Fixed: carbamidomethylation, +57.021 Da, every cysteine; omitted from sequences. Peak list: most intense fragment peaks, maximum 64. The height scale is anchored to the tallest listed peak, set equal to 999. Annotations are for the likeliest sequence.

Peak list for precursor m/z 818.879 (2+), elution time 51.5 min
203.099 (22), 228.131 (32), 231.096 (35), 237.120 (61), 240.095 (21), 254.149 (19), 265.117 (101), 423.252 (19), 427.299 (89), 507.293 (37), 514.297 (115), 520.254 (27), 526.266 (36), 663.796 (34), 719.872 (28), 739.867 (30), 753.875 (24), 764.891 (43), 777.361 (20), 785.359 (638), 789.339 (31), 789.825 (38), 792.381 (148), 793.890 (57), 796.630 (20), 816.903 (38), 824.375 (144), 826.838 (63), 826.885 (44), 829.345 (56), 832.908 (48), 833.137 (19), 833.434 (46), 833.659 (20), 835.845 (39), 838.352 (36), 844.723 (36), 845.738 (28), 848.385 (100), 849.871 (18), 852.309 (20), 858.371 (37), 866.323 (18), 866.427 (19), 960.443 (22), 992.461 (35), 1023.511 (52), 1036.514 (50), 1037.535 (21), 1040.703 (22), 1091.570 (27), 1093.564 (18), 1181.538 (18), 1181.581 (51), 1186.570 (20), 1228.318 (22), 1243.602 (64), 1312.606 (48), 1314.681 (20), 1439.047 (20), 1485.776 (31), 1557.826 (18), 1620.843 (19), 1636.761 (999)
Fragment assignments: 203.10 (a2); 231.10 (b2); 1023.51 (y9); 1186.57 (y10); 1243.60 (y11)
Matches:
1. TEYGYGNTIQFSEK (confidence 90%)
Molecular formula: C73H105N17O26
Monoisotopic mass: 1635.7417 Da
Intensity explained: 5%
Backbone bonds with an ion: 4 of 13
Protein: Tricorn protease (CSP5_0309, A0A1N5SQ32)
Protein positions: 131-144
Measured neutral mass: 1635.743 Da
Order taken from the database: T1-E2, G6-K14

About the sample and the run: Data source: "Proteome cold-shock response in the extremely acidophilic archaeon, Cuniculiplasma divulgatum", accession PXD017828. Sample origin: Cuniculiplasma divulgatum. Cells bead-beaten in ammonium bicarbonate with protease inhibitors; RapiGest denaturation, DTT/iodoacetamide, overnight trypsin digestion; glycophosphorylase B standard spiked; nanoACQUITY UPLC with SYNAPT G2-Si label-free quantification. The sample: strain: S5 (JCM 30642T); material: cells; medium: modified DSMZ medium 88. Proteins were subjected to digestion with trypsin.